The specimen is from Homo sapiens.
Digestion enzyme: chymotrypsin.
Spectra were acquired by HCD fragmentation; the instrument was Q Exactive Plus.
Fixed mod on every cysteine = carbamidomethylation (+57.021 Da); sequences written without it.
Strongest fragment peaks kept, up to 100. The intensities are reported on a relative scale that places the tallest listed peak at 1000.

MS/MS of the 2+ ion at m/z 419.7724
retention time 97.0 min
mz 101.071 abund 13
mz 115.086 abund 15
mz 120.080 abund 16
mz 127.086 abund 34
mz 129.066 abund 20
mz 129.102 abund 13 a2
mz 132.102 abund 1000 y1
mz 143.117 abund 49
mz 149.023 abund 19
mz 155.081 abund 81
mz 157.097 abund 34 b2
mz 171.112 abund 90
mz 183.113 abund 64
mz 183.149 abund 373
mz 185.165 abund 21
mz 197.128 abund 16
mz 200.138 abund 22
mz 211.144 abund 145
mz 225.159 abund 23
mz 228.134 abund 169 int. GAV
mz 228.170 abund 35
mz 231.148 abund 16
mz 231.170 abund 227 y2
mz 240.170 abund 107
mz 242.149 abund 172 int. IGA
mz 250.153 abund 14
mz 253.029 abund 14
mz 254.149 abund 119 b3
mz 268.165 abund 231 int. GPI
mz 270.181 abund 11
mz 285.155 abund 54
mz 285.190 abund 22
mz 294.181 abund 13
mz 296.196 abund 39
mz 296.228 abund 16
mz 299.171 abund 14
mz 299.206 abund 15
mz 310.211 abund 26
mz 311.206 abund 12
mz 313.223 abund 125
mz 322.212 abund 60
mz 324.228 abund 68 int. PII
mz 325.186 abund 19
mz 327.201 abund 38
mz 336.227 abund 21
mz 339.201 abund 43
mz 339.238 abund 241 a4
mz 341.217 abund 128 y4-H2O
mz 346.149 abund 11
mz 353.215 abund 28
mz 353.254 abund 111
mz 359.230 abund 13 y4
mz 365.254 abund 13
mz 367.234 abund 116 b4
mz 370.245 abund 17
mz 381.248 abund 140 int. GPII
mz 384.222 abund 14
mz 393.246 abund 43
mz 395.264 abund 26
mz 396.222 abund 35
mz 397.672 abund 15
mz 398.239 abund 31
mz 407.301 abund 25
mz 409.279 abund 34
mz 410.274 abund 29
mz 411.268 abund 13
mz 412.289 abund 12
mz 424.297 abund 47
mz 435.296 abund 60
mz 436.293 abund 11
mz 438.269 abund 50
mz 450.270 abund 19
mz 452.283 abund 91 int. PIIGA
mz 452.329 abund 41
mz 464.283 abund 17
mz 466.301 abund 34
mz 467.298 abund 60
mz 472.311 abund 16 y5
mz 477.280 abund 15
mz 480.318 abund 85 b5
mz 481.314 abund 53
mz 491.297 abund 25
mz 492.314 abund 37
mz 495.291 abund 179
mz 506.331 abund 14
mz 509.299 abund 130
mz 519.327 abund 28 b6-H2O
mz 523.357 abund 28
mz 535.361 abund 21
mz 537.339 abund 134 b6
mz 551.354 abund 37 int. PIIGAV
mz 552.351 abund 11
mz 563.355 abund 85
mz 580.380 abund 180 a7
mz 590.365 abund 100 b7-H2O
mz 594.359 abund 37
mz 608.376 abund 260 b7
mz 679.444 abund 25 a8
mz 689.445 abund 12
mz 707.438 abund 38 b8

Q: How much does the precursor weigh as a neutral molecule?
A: Taking the proton mass 1.00728 off the m/z and then multiplying by 2 gives 837.530 Da.

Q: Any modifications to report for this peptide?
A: The answer is no.

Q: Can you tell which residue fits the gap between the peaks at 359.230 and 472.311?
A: Gap of 113.081 observed, consistent with residue mass 113.084 for leucine or isoleucine (L/I).

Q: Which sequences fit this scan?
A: VGPIIGAVL (99%)

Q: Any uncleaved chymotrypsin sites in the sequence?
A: Zero missed sites.

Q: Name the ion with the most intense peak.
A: The ion observed at m/z 132.102 is y1. It represents the last residue (L), charge 1+.